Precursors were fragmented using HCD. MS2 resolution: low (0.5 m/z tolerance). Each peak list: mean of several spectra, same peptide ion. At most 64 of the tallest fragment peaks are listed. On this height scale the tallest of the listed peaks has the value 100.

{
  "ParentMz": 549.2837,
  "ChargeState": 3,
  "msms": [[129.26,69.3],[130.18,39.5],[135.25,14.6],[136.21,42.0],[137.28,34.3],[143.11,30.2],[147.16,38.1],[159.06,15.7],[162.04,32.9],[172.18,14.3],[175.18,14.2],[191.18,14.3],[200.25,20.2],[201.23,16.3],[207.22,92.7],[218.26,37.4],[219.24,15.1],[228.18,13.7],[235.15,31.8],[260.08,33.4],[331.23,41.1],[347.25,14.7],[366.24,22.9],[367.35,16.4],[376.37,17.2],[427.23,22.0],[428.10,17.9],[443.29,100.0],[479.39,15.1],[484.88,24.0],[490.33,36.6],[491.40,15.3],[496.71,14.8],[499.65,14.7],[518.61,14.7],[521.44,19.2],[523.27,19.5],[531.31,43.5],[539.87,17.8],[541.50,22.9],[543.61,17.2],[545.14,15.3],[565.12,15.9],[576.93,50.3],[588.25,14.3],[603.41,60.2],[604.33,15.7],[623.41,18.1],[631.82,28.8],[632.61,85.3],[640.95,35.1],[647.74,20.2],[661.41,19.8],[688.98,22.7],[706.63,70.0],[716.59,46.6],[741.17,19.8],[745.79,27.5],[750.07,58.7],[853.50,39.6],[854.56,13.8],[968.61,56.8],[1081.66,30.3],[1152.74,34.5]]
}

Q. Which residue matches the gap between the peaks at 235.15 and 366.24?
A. The gap comes to 131.09. The residue that fits is methionine (M), residue mass 131.04.

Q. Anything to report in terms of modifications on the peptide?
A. No modification to report.

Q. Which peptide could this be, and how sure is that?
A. FSMQAIDHIINSAAK [99%]

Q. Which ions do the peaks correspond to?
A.
y1-18 129.26
y1 147.16
y2-18 200.25
a2 207.22
y2 218.26
b2 235.15
b3 366.24
y4 376.37
y8(2+) 427.23
y9(2+) 484.88
y5 490.33
y5 13C 491.40
y10(2+) 541.50
parent-18(3+) 543.61
y11(2+) 576.93
y6 603.41
y6 13C 604.33
y12(2+) 640.95
b6-17 661.41
y13(2+) 706.63
y7 716.59
y14(2+) 750.07
y8 853.50
y8 13C 854.56
y9 968.61
y10 1081.66
y11 1152.74

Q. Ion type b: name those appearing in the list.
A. b2 and b3.

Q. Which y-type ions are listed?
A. y1, y2, y4, y5, y6, y7, y8, y9, y10, y11, y12, y13 and y14.

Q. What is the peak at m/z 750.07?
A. The peak at m/z 750.07 is assigned to y14(2+), which represents the last 14 residues (SMQAIDHIINSAAK), charge 2+.